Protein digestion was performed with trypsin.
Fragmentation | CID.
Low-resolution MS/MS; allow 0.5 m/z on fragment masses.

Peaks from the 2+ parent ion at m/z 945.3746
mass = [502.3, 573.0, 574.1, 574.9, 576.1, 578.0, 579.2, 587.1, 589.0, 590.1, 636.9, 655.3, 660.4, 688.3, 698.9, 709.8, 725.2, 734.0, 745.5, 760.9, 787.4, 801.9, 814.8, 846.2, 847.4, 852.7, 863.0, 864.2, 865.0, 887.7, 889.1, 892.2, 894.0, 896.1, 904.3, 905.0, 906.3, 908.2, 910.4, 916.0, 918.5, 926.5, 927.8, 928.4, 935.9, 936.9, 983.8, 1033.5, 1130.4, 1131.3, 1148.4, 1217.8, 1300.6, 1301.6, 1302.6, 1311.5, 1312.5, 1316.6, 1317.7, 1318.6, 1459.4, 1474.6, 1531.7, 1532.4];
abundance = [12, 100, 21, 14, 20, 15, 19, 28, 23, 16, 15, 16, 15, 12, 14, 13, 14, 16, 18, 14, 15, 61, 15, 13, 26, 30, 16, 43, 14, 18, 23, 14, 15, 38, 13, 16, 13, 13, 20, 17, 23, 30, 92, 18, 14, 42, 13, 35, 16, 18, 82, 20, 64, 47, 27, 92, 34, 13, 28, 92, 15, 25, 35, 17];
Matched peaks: 502.3 y5, 688.3 y7, 918.5 y9, 1033.5 y10, 1148.4 y11, 1311.5 y12, 1474.6 y13, 1531.7 y14, 801.9 y15++, 852.7 y16++, 579.2 b6, 1459.4 b14, 1130.4 y11-H2O, 1312.5 y12 isotope
ID: DATAGYYDDDDDAANAAR
Probability: 99%
Chemical formula: C76H108N22O35
Precursor mass error: -0.1 ppm
Bonds covered: 11 of 17
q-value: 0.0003